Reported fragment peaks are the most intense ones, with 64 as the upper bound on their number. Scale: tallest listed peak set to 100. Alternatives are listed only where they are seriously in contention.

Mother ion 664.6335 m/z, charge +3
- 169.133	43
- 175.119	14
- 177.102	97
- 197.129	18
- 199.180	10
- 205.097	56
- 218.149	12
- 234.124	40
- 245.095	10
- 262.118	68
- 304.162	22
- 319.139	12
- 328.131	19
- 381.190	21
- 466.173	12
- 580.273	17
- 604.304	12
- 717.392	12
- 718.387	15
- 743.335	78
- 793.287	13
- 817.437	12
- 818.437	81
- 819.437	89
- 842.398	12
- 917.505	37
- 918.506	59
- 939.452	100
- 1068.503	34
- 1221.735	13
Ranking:
1. NFGM(ox)PM(ox)TIEPVYFEER 0.99
Elemental formula: C89H130N20O28S2
Calculated mass: 1990.8805 Da
Precursor error: -0.9 ppm
Bond coverage: 10 of 15
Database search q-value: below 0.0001
Source protein: Uncharacterized protein (CHLRE_01g054850v5, A0A2K3E8A6)
Protein's organism: Chlamydomonas reinhardtii
Peak labels:
169.133 → internal PV-CO
175.119 → y1+
177.102 → internal FG-CO
197.129 → internal PV
205.097 → internal FG
234.124 → a2+
245.095 → b2-NH3+
262.118 → b2+
304.162 → y2+
319.139 → b3+
466.173 → b4+
580.273 → y4+
743.335 → y5+
793.287 → b7-H2O+
842.398 → y6+
939.452 → y7+
1068.503 → y8+

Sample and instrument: Taxon: Chlamydomonas reinhardtii. Sample conditions: material: soluble secretome of mating gametes; extract: SDS-PAGE gel slice, tryptic digest. Proteolysis: trypsin. Recorded on Orbitrap Fusion.